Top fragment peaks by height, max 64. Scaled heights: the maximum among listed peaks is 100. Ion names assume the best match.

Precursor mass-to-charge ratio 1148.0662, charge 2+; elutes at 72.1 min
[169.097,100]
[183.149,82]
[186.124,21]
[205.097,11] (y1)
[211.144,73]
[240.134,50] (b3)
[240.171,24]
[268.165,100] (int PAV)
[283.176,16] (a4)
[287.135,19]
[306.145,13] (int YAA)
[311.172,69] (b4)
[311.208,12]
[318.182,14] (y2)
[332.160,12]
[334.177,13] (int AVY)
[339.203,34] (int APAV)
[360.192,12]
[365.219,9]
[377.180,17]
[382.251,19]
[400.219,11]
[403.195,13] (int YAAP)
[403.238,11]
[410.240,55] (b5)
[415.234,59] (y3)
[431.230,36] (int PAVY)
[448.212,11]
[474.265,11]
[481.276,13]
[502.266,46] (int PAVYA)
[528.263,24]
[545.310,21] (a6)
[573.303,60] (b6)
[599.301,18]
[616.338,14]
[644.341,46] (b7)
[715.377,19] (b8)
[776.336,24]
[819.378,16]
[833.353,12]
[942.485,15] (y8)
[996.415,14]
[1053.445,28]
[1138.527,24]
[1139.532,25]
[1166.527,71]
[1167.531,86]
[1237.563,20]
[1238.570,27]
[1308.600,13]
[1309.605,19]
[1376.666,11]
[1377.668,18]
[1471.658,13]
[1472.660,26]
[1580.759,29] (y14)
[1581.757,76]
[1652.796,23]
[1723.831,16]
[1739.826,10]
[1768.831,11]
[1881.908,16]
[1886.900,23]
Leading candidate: AAPAVYAAPSYGYAHGYGIPIW
Confidence: 90%
Alternative assignments: none in contention
PTMs: none
Molecular formula: C112H151N25O28
Calculated mass: 2294.1160 Da
Mass error: +0.8 ppm
Intensity explained: 39%
Cleavages seen: 10 of 21
Protein: Uncharacterized protein (HERILL_LOCUS4010, A0A7R8UHX2)
Location: 57-78
Species: Hermetia illucens
Stretches of unproven order: A1-P3, P9-A14, H15-I19

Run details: The sample originates from Hermetia illucens. Whole larvae collected 24 h after injection were ground in liquid nitrogen and lysed in 8 M urea with protease inhibitor, sonicated and centrifuged; peptides were collected by ultrafiltration and analysed by EASY-nLC 1200 nanoLC-MS/MS on a Q Exactive HF-X. Conditions of this sample: material: whole larvae; time: fifth-instar larvae, 24 h after challenge; treatment: untreated control; extract: 8 M urea lysate, ultrafiltration filtrate (peptides). The peptides were not produced by a protease digestion step. Acquisition: HCD on Q Exactive HF-X.